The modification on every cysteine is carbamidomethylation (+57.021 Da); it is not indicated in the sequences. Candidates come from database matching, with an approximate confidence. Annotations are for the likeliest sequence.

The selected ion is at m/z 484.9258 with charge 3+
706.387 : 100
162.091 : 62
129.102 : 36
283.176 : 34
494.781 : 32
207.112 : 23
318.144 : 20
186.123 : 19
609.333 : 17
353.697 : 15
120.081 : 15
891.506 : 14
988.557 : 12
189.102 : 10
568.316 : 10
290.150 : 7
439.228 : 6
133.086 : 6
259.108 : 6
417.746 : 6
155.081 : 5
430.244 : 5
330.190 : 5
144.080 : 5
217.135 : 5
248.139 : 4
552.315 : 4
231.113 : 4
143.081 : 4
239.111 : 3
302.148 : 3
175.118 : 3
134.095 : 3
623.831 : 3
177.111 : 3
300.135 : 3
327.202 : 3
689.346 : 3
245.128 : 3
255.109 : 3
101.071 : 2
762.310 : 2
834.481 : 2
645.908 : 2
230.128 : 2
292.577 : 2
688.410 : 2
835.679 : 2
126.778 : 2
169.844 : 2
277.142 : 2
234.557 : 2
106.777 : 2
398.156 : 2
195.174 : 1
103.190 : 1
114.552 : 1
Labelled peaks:
m/z 175.12: y(1)
m/z 439.23: y(3)
m/z 552.32: y(4)
m/z 609.33: y(5)
m/z 706.39: y(6)
m/z 353.70: y(6)(2+)
m/z 834.48: y(7)
m/z 417.75: y(7)(2+)
m/z 891.51: y(8)
m/z 988.56: y(9)
m/z 494.78: y(9)(2+)
m/z 330.19: y(9)(3+)
m/z 568.32: y(10)(2+)
m/z 318.14: b(2)
m/z 623.83: y(11)-NH3(2+)
m/z 300.14: b(2)-H2O
m/z 162.09: a(1)
m/z 290.15: a(2)
m/z 155.08: PG internal
m/z 186.12: GK internal
m/z 217.14: FP-CO internal
m/z 245.13: FP internal
m/z 283.18: PGK internal
m/z 302.15: FPG internal
m/z 430.24: FPGK internal
m/z 101.07: immonium Q
m/z 120.08: immonium F
Candidate: (ac)-FQFPGKPGIYTR, probability 0.99
Mods: acetylation on the N-terminus; Elemental formula: C70H101N17O17; Calculated monoisotopic mass: 1451.7561 Da; Explained intensity: 75%; Source protein: Apolipoprotein B-100 (APOB, P04114); Protein positions: 4202-4213; Measured neutral mass: 1451.756 Da

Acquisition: The sample material stems from Homo sapiens. The proteins were cleaved with trypsin. The spectra were recorded with HCD fragmentation.